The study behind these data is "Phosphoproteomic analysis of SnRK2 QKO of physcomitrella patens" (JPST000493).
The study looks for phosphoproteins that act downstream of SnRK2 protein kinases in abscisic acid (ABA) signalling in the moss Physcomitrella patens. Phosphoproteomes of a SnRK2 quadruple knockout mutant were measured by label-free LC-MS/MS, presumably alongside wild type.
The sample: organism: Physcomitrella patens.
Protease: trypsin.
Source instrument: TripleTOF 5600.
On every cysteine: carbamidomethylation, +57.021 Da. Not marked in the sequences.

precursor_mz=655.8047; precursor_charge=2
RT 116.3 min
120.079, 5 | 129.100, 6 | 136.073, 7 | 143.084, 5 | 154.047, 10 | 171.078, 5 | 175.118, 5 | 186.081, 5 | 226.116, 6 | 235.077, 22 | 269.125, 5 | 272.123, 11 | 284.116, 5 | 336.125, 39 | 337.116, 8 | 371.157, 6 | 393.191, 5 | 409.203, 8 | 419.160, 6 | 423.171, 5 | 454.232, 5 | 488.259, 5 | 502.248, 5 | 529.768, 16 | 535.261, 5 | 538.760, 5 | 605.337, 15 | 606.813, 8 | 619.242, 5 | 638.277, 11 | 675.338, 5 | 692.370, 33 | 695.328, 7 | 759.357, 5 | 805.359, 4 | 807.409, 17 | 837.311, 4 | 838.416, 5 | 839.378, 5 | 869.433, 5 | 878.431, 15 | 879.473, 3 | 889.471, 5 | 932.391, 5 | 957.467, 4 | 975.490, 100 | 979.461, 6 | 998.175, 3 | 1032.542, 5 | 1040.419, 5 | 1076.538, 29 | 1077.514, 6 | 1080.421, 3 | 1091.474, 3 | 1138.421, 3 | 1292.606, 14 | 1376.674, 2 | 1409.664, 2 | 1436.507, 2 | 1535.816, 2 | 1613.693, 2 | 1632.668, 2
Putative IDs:
1) SM(+15.99)TPADSPVSFR (confident, 99%)
Calculated mass: 1309.5973 Da; Mass error: -1.8 ppm; Share of listed intensity explained: 59%; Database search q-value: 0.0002; Residues the ladder does not order: S1-M2, P8-F11
Matched peaks:
immonium F	120.08
b2-CH4SO	171.08
y1	175.12
b2	235.08
b3-CH4SO	272.12
b3	336.13
internal PADS	371.16
y10-H2O^2+	529.77
y5	605.34
b6	619.24
y6-NH3	675.34
y6	692.37
y7	807.41
y8	878.43
y9-H2O	957.47
y9	975.49
y10	1076.54